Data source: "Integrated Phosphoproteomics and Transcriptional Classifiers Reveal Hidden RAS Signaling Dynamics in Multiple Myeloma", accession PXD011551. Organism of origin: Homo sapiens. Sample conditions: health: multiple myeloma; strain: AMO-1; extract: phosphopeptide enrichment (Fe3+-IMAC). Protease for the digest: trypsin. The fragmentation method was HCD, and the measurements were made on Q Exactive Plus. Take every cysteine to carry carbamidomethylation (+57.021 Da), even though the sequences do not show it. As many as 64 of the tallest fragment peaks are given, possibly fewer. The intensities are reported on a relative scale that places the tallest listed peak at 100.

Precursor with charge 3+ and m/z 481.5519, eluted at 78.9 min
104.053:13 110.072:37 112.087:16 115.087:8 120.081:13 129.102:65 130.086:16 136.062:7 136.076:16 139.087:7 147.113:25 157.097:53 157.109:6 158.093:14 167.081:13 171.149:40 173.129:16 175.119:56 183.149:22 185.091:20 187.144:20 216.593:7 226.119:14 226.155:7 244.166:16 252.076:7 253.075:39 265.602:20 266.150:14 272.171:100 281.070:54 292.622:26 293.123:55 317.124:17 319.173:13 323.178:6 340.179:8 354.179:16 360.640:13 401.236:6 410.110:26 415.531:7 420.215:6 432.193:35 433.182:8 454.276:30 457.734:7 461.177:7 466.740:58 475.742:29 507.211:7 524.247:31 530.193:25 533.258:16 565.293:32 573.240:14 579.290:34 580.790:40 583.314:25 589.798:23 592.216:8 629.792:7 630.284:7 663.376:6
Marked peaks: y1 +R 175.119; y3 +GS 319.173; y5 +PY 579.290; y9^2+ 573.240; b2 +SP 185.091; y1-18 157.109; y1-17 158.093; y8-98^2+ 466.740; y8-17^2+ 507.211; y9-98^2+ 524.247; y10-98^2+ 580.790; b2-18 167.081; b6-18^2+ 340.179; a2 157.097; immonium R-17 112.087; immonium Y 136.076
Putative peptide: SPLDQRS[Phospho]PYGSR (confidence 0.95); else S[Phospho]PLDQRSPYGSR (confidence 0.05)
PTMs: phosphorylation on S7 | Molecular formula: C57H92N19O23P | Calculated mass: 1441.6351 Da | Precursor mass error: -0.9 ppm | Share of listed intensity explained: 28% | Protein match: Chromodomain-helicase-DNA-binding protein 1 (CHD1, O14646) | Order not shown by the fragments: S1-P2, D4-S7, P8-Y9, G10-S11